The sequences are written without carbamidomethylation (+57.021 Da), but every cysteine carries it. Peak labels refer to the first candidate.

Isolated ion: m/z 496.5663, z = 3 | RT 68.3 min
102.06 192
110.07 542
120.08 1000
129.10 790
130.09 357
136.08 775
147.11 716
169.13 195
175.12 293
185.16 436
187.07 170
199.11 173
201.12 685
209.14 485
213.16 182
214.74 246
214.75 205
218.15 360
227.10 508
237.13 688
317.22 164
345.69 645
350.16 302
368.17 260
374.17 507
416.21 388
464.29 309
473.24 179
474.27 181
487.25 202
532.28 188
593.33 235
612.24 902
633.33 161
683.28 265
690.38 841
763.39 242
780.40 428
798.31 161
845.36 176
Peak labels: 147.11 y1, 218.15 y2, 317.22 y3, 464.29 y4, 593.33 y5, 690.38 y6, 345.69 y6^2, 237.13 b2, 368.17 b3, 612.24 b5, 683.28 b6, 798.31 b7, 129.10 y1-H2O, 130.09 y1-NH3, 201.12 y2-NH3, 350.16 b3-H2O, 209.14 a2, 187.07 internal DA, 199.11 internal PE-CO, 227.10 internal PE, 374.17 internal PEF, 473.24 internal PEFV, 102.06 immonium E, 110.07 immonium H, 120.08 immonium F
Leading candidate: HVMEDADPEFVAK
Confidence: almost certain
Modified residues: none | Chemical formula: C65H98N16O22S | Intensity explained: 73%

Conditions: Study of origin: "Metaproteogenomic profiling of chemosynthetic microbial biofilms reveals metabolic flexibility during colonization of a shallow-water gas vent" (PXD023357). Sample conditions: organism: microbial mat metagenome (Epsilon- and Gammaproteobacteria); material: filamentous microbial biofilm; setting: shallow-water marine gas vent, about 3 m depth; extract: total protein, Laemmli buffer and urea, in-gel trypsin digest; method: label-free nanoLC-MS/MS, C18, Q Exactive HF, data-dependent acquisition. Enzyme used for proteolysis: trypsin.